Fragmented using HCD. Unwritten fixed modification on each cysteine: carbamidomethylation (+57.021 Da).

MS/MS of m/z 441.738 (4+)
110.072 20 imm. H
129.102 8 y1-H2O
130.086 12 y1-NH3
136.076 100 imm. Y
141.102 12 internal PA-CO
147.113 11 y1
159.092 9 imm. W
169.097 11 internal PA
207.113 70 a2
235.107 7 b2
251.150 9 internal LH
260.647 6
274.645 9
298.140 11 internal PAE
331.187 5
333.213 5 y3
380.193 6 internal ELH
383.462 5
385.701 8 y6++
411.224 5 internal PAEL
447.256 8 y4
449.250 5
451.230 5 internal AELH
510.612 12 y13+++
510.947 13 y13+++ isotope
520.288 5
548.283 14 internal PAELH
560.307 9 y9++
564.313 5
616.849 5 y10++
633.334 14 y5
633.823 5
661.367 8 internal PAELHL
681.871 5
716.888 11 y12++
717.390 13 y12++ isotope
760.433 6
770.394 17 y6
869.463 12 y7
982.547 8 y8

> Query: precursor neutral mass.
1762.923 Da, where the mass equals 4 times (m/z − 1.00728).

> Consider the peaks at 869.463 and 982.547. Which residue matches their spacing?
A gap of 113.084 fits leucine or isoleucine (L/I), residue mass 113.084.

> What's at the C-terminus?
Lysine, written K.

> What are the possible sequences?
AYPAELHLVHWNSVK
Match probability: 99%

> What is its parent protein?
Carbonic anhydrase 5A, mitochondrial (CA5A, P35218), residues 149 to 163.